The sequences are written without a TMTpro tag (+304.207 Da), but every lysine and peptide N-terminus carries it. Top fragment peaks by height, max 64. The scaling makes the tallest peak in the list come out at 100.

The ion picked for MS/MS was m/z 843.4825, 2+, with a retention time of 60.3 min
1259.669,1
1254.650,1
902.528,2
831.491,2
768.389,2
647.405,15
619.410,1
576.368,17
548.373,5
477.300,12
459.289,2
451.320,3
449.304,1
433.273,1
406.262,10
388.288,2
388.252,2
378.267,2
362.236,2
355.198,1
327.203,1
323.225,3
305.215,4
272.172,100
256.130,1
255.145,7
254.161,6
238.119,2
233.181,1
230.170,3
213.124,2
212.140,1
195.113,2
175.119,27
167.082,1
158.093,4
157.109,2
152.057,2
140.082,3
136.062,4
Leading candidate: TAVAPSAVNLADPR
Probability correct: 99%
Mods: only the fixed ones; Explained intensity: 86%; Protein: Serine/arginine repetitive matrix protein 2 (Srrm2, Q8BTI8); Stretches of unproven order: P5-S6, V8-D12
Peaks accounted for: 157.109 -> y1-18, 158.093 -> y1-17, 175.119 -> y1, 238.119 -> int APS-18, 254.161 -> y2-18, 255.145 -> y2-17, 256.130 -> int APS, 272.172 -> y2, 305.215 -> cleaved tag, 327.203 -> int VNL, 355.198 -> int VAPS, 378.267 -> a1, 406.262 -> b1, 449.304 -> a2, 459.289 -> b2-18, 477.300 -> b2, 548.373 -> a3, 576.368 -> b3, 619.410 -> a4, 647.405 -> b4, 831.491 -> b6, 902.528 -> b7

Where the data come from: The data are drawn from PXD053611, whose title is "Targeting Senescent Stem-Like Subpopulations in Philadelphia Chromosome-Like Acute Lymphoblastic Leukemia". Sample: Mus musculus. Sample conditions: run type: fraction series; material: leukemia cells from xenograft; health: CRLF2-rearranged Ph-like B-cell acute lymphoblastic leukemia; treatment: ruxolitinib in vivo; extract: TiO2 phosphopeptide enrichment; mixed channels: ruxolitinib 0, 3, 7, 28, 56 days in two xenograft models; fraction: 9. The proteins were cleaved with trypsin. For these measurements the instrument was Q Exactive HF and fragmentation was done by HCD.